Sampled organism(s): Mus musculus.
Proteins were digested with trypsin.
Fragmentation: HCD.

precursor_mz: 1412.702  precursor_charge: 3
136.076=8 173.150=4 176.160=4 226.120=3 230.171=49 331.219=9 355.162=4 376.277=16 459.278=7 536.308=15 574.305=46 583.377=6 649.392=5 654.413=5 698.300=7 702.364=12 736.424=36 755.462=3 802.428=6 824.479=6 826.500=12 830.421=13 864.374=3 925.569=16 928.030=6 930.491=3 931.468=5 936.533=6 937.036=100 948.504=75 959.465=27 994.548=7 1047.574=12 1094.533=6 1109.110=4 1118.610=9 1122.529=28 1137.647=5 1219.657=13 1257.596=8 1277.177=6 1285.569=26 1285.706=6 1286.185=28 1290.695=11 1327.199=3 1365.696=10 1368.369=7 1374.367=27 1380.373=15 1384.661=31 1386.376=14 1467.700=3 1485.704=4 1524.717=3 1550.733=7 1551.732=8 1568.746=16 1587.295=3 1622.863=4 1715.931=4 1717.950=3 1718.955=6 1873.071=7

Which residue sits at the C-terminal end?
K, that is, lysine.

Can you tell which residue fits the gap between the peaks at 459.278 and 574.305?
The difference is 115.027, which corresponds to aspartate (D), residue mass 115.027.

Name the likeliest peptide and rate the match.
#1 (+229.16)-TQDQQEYYVTT(+79.97)PGAEVEDPQK(+229.16)ATAVPDSLC(+57.02)K(+229.16), almost certain

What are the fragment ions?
[(136.08, "imm Y"), (226.12, "internal-PQ"), (230.17, "whole tag"), (331.22, "b1"), (355.16, "internal-PGAE"), (376.28, "y1"), (459.28, "b2"), (536.31, "y2"), (574.31, "b3"), (583.38, "internal-PQK(+229.16)"), (649.39, "y3"), (654.41, "internal-PQK(+229.16)A"), (702.36, "b4"), (736.42, "y4"), (755.46, "internal-PQK(+229.16)AT"), (802.43, "a5"), (824.48, "y11(2+)"), (826.50, "internal-PQK(+229.16)ATA"), (830.42, "b5"), (928.03, "y13-H2O(2+)"), (930.49, "y6-H2O"), (931.47, "a6"), (937.04, "y13(2+)"), (948.50, "y6"), (959.47, "b6"), (994.55, "y14(2+)"), (1047.57, "y7"), (1094.53, "a7"), (1118.61, "y8"), (1122.53, "b7"), (1219.66, "y9"), (1277.18, "y20-NH3(2+)"), (1290.70, "y10"), (1327.20, "y21-H3PO4(2+)"), (1384.66, "b9"), (1467.70, "b10-H2O"), (1485.70, "b10"), (1550.73, "b23-H2O(2+)"), (1568.75, "b11-H3PO4"), (1873.07, "y13")]

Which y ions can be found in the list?
y1, y2, y3, y4, y6, y7, y8, y9, y10, y11, y13 and y14.

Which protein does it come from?
Ankyrin-2 (Ank2, Q8C8R3), residues 3708 to 3738.

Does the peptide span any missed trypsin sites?
Yes; the enzyme missed 1, after K21.